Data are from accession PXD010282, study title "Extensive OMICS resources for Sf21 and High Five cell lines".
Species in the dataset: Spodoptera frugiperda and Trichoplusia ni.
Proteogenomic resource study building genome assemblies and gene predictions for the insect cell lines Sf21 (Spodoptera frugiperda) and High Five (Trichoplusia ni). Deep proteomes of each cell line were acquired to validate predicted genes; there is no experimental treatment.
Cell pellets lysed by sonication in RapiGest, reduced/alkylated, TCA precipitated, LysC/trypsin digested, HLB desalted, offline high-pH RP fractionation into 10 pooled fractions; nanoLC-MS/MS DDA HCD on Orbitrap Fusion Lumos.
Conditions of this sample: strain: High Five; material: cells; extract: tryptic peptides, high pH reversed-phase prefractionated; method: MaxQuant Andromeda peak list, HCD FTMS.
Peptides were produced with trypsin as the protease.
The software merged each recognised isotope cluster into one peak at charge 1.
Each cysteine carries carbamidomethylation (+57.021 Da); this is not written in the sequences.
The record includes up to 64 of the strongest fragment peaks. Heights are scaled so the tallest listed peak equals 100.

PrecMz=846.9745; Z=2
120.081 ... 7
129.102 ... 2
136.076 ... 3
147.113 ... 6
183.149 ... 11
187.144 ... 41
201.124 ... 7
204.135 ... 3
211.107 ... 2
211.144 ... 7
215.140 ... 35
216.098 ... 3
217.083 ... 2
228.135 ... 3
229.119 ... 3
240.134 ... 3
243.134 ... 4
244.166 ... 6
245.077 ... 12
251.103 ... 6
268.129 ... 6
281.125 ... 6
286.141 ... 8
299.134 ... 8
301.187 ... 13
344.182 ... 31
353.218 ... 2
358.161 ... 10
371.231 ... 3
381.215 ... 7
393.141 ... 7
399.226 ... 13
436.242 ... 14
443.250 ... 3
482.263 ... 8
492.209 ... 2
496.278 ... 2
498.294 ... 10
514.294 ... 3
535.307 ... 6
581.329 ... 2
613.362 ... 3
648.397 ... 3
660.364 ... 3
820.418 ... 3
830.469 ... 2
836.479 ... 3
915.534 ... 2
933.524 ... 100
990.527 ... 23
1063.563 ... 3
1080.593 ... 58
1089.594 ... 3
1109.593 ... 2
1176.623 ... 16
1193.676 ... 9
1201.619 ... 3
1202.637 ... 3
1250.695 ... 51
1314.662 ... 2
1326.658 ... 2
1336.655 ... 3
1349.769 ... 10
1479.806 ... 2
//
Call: TLEVGLFPSTLVTTSK 0.99
Mods: none
Molecular formula: C77H129N17O25
Calculated mass: 1691.9346 Da
Mass error: -0.1 ppm
Bond coverage: 11 of 15
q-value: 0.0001
Source protein: non-specific protein-tyrosine kinase (LOC113491680, A0A7E5V8F1)
Precursor neutral mass: 1691.934 Da
Ion assignments:
imm F	120.081
y1-H2O	129.102
y1	147.113
a2	187.144
int. VT	201.124
int. EV-H2O	211.107
b2	215.140
int. EV	229.119
int. LE	243.134
int. EVG-H2O	268.129
int. EVG	286.141
b3	344.182
int. LEVG	399.226
y4	436.242
b4	443.250
b5-H2O	482.263
int. PSTLV	498.294
y5	535.307
b6	613.362
y6	648.397
y8	836.479
y9	933.524
y10-NH3	1063.563
y10	1080.593
y11	1193.676
y12	1250.695
y13	1349.769